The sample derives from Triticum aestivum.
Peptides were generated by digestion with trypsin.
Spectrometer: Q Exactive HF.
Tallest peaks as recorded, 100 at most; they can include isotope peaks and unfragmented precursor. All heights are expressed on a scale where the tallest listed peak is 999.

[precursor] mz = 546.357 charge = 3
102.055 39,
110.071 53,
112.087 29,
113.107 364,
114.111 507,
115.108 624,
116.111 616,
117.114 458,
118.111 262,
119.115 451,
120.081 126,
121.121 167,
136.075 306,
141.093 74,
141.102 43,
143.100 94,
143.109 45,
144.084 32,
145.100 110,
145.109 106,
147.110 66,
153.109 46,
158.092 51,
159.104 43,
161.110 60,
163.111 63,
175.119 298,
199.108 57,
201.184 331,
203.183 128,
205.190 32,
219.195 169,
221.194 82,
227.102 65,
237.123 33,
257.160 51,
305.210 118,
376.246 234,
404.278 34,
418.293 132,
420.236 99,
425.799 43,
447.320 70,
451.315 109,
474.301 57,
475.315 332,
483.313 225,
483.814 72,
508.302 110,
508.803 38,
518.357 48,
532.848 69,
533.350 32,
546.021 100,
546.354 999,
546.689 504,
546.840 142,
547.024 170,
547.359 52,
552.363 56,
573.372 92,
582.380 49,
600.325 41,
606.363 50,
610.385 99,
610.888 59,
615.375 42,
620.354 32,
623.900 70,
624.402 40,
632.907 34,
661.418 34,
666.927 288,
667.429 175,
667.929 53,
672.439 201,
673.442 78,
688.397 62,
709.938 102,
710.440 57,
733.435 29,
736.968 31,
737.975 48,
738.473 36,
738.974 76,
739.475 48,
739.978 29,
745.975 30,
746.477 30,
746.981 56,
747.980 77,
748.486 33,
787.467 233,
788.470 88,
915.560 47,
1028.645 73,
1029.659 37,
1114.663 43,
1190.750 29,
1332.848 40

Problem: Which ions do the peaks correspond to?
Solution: imm. R-NH3 112.087; tag reporter 113.107; tag reporter 114.111; tag reporter 115.108; tag reporter 116.111; tag reporter 117.114; tag reporter 118.111; tag reporter 119.115; tag reporter 121.121; y1-NH3 158.092; y1 175.119; y2-NH3 257.160; whole tag 305.210; b1 418.293; b2++ 425.799; y4 474.301; b3++ 483.313; b3++ 13C 483.814; b4++ 532.848; b4++ 13C 533.350; prec+++ 546.354; prec+++ 13C 546.689; prec+++ 13C2 547.024; prec+++ 13C3 547.359; y5 573.372; b5++ 582.380; y8++ 610.385; y8++ 13C 610.888; b6-H2O++ 623.900; b6-H2O++ 13C 624.402; b6++ 632.907; y6 672.439; y6 13C 673.442; y7 787.467; y7 13C 788.470

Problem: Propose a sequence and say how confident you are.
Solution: (itraq8)-LK(itraq8)DVVTVVR
Assignment confidence: 99%